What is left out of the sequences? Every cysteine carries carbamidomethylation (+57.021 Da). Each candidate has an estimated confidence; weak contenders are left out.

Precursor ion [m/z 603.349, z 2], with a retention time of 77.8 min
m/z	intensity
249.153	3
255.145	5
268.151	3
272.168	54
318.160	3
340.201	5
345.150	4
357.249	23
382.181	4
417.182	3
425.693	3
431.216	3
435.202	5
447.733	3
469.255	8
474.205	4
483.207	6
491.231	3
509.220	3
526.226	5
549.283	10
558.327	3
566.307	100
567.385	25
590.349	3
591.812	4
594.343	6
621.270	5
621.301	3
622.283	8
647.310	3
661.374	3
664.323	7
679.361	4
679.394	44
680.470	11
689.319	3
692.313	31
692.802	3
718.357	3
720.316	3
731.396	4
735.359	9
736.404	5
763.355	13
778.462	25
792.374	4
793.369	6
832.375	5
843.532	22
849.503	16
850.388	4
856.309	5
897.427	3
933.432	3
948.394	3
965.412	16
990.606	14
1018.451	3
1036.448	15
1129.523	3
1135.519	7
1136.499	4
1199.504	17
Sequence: NTFYLPIPLK
Confidence: almost certain, 99%
Could also be: nothing close
Mods: none | Formula: C60H92N12O14 | Monoisotopic mass: 1204.6856 Da | Intensity explained: 19% | Backbone bonds with an ion: 5 of 9 | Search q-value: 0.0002 | Neutral mass: 1204.683 Da
Peak labels: y3 (357.25); b4 (526.23); y5 (567.39); precursor-H2O++ (594.34); b5-H2O (621.30); b5-NH3 (622.28); y6 (680.47); b6-H2O (718.36); y7 (843.53); y8 (990.61)

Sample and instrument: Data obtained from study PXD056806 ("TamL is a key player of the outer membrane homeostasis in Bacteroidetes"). Sample origin: Flavobacterium johnsoniae. Experimental condition: medium: CYE medium. Protease: trypsin. Run on timsTOF Pro.